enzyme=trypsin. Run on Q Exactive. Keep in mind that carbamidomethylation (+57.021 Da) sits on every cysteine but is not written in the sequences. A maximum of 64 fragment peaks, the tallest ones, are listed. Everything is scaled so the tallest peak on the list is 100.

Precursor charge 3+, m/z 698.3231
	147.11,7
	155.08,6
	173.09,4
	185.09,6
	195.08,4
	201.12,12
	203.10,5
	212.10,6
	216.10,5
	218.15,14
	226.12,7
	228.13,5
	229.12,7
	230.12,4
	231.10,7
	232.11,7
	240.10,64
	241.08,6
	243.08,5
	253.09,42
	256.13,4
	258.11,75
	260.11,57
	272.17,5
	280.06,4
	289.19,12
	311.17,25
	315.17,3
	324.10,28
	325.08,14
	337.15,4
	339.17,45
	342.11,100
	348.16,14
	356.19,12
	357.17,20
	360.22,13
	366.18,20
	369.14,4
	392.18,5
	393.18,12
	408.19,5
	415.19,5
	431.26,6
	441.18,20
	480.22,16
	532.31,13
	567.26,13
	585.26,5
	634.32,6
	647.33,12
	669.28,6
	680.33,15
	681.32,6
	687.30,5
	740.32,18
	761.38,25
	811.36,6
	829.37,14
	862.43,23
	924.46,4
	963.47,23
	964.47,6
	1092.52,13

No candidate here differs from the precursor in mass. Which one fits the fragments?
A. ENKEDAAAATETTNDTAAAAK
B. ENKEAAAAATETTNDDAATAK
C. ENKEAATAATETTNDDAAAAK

Candidate A: ENKEDAAAATETTNDTAAAAK. A count of matched b and y ions gives 14 for A, 2 for B and 5 for C.

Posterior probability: 99%
Interpreted peaks:
- y1, 147.11
- y2-NH3, 201.12
- a2, 216.10
- y2, 218.15
- internal DAA, 258.11
- y3, 289.19
- y7-H2O^2, 315.17
- y4, 360.22
- b8^2, 415.19
- y5, 431.26
- y6, 532.31
- y7, 647.33
- b6-H2O, 669.28
- b6, 687.30
- b7-H2O, 740.32
- y8, 761.38
- b8-H2O, 811.36
- b8, 829.37
- y9, 862.43
- y10, 963.47
- y11, 1092.52